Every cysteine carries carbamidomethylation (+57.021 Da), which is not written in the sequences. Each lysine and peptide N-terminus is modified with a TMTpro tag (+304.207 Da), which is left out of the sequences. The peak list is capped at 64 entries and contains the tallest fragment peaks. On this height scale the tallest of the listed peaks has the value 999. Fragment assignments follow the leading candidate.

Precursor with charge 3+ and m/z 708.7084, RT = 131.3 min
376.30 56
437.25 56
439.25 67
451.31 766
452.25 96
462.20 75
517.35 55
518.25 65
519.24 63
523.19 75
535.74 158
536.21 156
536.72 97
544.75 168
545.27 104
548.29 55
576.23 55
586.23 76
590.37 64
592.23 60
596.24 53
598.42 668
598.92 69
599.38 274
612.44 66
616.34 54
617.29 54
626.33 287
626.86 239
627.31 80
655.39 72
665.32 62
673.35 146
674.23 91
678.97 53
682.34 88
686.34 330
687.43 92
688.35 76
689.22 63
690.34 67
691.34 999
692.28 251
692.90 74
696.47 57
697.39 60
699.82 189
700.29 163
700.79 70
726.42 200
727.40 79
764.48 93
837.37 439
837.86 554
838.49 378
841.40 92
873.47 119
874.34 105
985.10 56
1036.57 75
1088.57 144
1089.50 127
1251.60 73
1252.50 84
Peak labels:
b1	376.30
y4++	437.25
y1	451.31
y1 M+1	452.25
b6-H2O++	462.20
b2	523.19
b7-H2O++	535.74
b7++	544.75
y6++	592.23
y2	598.42
b8-H2O++	617.29
b8++	626.33
b3	686.34
b3 M+1	687.43
b9++	699.82
y3	726.42
y3 M+1	727.40
b11++	837.86
y4	873.47
y5	1036.57
b7	1088.57
b8	1251.60
Peptide candidates:
1. AM(ox)YPGTFYFQFK	0.99
Chemical formula: C91[13C]14H148N16[15N]4O24S; Calculated mass: 2123.1047 Da; Explained intensity: 44%; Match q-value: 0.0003; Species: Homo sapiens; Observed mass: 2123.103 Da; Order not fixed by the main ion series: P4-T6

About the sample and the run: Sample source (organism): Homo sapiens. The sample: strain: Ramos; material: cells; extract: streptavidin enrichment of probe-labelled proteins (protein-directed ABPP); method: TMT multiplex, MS3, Orbitrap; multiplexed conditions: DMSO or competitors FWG-1A, FWG-1B, FWG-2A, FWG-2B (50 µM, 3 h) followed by alkyne probes FWG-3A, FWG-3B, FWG-4A, FWG-4B (10 µM, 1 h); fraction: 03. Cleaved with trypsin. These are CID spectra. Fragment tolerance: 0.5 m/z.